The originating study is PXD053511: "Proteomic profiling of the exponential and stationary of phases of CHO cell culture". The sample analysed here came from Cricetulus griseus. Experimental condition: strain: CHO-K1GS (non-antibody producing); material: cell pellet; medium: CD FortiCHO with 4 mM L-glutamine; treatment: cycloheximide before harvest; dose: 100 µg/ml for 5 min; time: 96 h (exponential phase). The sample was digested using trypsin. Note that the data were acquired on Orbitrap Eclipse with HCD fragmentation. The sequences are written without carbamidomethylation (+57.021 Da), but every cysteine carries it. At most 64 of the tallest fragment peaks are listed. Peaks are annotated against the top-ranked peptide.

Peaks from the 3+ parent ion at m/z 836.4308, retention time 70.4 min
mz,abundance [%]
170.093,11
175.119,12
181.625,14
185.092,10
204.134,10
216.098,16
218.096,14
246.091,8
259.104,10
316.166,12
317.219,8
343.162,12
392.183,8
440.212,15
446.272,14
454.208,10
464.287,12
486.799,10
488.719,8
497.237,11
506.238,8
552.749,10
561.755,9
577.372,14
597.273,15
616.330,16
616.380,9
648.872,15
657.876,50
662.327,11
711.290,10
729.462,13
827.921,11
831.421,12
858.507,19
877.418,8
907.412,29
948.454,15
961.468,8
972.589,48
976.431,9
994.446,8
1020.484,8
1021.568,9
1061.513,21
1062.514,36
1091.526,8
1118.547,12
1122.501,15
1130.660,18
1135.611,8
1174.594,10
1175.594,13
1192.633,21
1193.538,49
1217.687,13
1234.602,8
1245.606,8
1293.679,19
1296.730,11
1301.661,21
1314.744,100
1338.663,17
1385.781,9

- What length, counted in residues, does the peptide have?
  25 residues.

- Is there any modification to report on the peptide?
  Nope.

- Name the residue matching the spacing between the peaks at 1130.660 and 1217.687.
  The residue matching the gap of 87.027 is serine (S), residue mass 87.032.

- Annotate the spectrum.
  185.092 -> int PS | 204.134 -> y2 | 216.098 -> int SQ | 218.096 -> a2 | 246.091 -> b2 | 317.219 -> y3 | 343.162 -> int PSGT | 440.212 -> int PSGTP | 454.208 -> b9 2+ | 464.287 -> y4 | 486.799 -> y9 2+ | 488.719 -> b10-H2O 2+ | 552.749 -> b11-H2O 2+ | 561.755 -> b11 2+ | 577.372 -> y5 | 597.273 -> b12 2+ | 648.872 -> y13-H2O 2+ | 657.876 -> y13 2+ | 711.290 -> b7 | 858.507 -> y8-NH3 | 907.412 -> b9 | 972.589 -> y9 | 976.431 -> b10-H2O | 994.446 -> b10 | 1122.501 -> b11 | 1130.660 -> y11 | 1193.538 -> b12 | 1217.687 -> y12 | 1296.730 -> y13-H2O | 1314.744 -> y13 | 1385.781 -> y14

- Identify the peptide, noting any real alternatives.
  NMPHSSGPVSQAPSGTPNAILFLGK
Assignment confidence: confident, 99%